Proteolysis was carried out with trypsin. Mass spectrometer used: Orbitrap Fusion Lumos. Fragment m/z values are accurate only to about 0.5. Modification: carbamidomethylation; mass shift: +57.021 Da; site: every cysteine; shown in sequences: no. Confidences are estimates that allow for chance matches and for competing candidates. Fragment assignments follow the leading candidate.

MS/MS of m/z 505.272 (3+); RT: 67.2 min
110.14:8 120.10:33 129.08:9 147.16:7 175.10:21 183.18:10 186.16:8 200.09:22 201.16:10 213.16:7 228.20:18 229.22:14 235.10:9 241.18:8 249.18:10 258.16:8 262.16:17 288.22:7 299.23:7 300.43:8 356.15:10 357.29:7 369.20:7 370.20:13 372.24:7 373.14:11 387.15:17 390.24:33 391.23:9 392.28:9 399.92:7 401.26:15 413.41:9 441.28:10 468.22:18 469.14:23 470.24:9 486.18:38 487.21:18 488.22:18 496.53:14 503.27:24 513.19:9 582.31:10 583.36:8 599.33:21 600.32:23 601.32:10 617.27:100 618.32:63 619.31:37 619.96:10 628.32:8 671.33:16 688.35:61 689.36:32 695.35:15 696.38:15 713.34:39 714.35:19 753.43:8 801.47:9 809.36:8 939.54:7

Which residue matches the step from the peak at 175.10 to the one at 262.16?
For a gap of 87.06, the match is serine (S), with residue mass 87.03.

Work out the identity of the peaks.
y5: 617.27
y6: 688.35
b6: 713.34
b4: 486.18
y3: 390.24
y6 iso1: 689.36
y4: 503.27
y5-NH3: 600.32
b4-NH3: 469.14
y1: 175.10
b5: 599.33
b6 iso1: 714.35
b4-H2O: 468.22
b3: 387.15
y2: 262.16
y6-NH3: 671.33
b6-H2O: 695.35
y7++: 401.26
y3-NH3: 373.14
b5-NH3: 582.31
y5-NH3 iso1: 601.32
y11-H2O++: 619.96
b4-NH3 iso1: 470.24
y7: 801.47
y3 iso1: 391.23
b2: 258.16
b2-NH3: 241.18
b3-H2O: 369.20
y3-H2O: 372.24

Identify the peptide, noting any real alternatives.
#1 QEEVINIANIQSR 0.99

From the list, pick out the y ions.
y1, y2, y3, y4, y5, y6 and y7.